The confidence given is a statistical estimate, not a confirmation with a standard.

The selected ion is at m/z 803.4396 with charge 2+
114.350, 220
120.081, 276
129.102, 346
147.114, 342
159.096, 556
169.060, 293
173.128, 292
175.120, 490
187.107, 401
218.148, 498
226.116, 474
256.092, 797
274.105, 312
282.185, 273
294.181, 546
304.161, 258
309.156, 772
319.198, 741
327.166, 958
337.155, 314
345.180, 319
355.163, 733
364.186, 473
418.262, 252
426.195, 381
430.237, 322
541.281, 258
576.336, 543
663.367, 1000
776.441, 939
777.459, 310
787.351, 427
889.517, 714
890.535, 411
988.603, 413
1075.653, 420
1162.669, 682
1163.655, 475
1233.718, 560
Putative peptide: EGSVASSVLLSGTVTAK
Confidence: almost certain, 99%
PTMs: none | Calculated mass: 1604.8621 Da | Share of listed intensity explained: 53% | Bond coverage: 12 of 16 | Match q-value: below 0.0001
Peaks accounted for:
129.10  y1-H2O
147.11  y1
169.06  b2-H2O
187.11  int SV
218.15  y2
256.09  b3-H2O
274.11  b3
319.20  y3
345.18  int SVAS
355.16  b4-H2O
418.26  y4
426.20  b5-H2O
576.34  y6
663.37  y7
776.44  y8
988.60  y10
1075.65  y11
1162.67  y12
1233.72  y13

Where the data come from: Sample species: Streptococcus pneumoniae TIGR4. Experimental condition: strain: TIGR4; material: purified 70S ribosome; genotype: wild type; extract: in-gel trypsin digest, three gel slices. Digested with trypsin. Instrument for these spectra: Q Exactive HF.